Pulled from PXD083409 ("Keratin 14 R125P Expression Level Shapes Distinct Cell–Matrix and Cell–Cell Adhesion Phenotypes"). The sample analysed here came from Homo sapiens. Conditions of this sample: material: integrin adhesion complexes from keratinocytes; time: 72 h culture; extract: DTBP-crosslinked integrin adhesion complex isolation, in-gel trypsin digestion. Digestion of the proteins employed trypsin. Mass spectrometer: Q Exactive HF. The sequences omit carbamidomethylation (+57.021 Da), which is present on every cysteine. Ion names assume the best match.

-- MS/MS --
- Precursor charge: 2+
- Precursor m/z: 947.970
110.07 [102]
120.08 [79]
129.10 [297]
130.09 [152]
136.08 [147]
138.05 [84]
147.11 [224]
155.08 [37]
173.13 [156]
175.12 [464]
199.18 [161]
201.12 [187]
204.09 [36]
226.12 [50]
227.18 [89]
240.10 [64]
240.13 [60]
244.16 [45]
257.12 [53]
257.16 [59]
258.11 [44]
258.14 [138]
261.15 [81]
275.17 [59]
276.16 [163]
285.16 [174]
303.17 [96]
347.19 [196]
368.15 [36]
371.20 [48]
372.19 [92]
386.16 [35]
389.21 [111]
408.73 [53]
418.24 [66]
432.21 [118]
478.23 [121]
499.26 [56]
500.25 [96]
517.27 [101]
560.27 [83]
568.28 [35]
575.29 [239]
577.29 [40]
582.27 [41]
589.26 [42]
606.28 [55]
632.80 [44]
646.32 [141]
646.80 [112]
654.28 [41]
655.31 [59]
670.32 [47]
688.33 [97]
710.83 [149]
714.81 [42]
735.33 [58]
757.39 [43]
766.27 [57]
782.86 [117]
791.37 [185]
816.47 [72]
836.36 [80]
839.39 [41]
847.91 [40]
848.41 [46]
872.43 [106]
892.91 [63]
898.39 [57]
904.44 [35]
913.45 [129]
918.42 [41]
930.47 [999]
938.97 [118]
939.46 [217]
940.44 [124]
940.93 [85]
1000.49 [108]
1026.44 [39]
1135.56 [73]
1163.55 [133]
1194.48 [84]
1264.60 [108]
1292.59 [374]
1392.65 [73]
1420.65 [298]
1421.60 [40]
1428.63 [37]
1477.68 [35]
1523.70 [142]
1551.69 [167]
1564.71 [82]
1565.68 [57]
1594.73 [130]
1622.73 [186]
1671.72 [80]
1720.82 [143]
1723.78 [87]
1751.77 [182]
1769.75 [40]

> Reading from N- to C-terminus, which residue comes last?
That is arginine (R).

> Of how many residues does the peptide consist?
Peptide length = 16 residues.

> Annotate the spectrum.
y1 +R 175.12
y3 +KD 418.24
y6 +RIE 816.47
y9^2 +SMD 575.29
y10 +D 1264.60
y10^2 632.80
y13^2 +PYG 791.37
y14^2 +L 847.91
y15^2 +I 904.44
b2 +SI 201.12
b13 1477.68
b15 +KD 1720.82
y13-NH3 1564.71
y13-NH3^2 782.86
y14-NH3^2 839.39
a2 173.13
precursor-H2O^2 938.97
precursor-NH3^2 939.46
Imm-Y 136.08
y14^2+i 848.41

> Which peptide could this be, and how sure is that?
SILPYGDSMDRIEKDR
Estimated probability: 99%

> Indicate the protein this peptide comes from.
Collagen alpha-1(XVII) chain (COL17A1, Q9UMD9), residues 508 to 523.